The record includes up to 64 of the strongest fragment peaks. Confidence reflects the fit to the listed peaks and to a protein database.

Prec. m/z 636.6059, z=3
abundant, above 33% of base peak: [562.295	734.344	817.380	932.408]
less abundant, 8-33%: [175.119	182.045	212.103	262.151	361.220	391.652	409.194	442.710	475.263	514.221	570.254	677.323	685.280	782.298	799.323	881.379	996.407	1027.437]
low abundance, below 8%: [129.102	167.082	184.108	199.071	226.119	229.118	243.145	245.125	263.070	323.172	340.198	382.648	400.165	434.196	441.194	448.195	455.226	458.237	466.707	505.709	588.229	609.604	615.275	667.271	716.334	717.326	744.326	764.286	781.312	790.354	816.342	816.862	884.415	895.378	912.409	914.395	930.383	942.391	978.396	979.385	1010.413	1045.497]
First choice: PNKDDDNLDM(+15.99)GDSNVSR
Estimated probability: 99%
Calculated monoisotopic mass: 1906.7963 Da | Error: -0.2 ppm | Bond coverage: 15 of 16 | Measured neutral mass: 1906.796 Da
Fragment matches:
y(1) 175.119
a(2) 184.108
b(2) 212.103
internal-LD 229.118
internal-NK 243.145
y(2)-NH3 245.125
y(2) 262.151
internal-DM(+15.99) 263.070
b(3)-NH3 323.172
b(3) 340.198
y(3) 361.220
b(7)-NH3^2+ 391.652
b(7)^2+ 400.165
y(8)-CH4SO^2+ 409.194
y(8)^2+ 441.194
b(8)-NH3^2+ 448.195
b(4) 455.226
y(4)-NH3 458.237
y(4) 475.263
b(9)-NH3^2+ 505.709
b(9)^2+ 514.221
y(5) 562.295
b(5) 570.254
parent-CH4SO^3+ 615.275
b(6)-H2O 667.271
y(6) 677.323
b(6) 685.280
y(7)-H2O 716.334
y(7)-H2O 13C 717.326
y(7) 734.344
b(7)-H2O 781.312
b(7)-NH3 782.298
b(7) 799.323
y(8)-CH4SO 817.380
y(8) 881.379
a(8) 884.415
b(8)-NH3 895.378
b(8) 912.409
y(9)-CH4SO 932.408
y(9)-H2O 978.396
y(9)-NH3 979.385
y(9) 996.407
b(9)-NH3 1010.413
b(9) 1027.437
y(10)-CH4SO 1045.497

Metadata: Taxonomy: Borreliella burgdorferi. Conditions of this sample: run type: fraction series; strain: B31-5A4; extract: total proteome, high pH reversed-phase fractionation; fraction: fraction 5.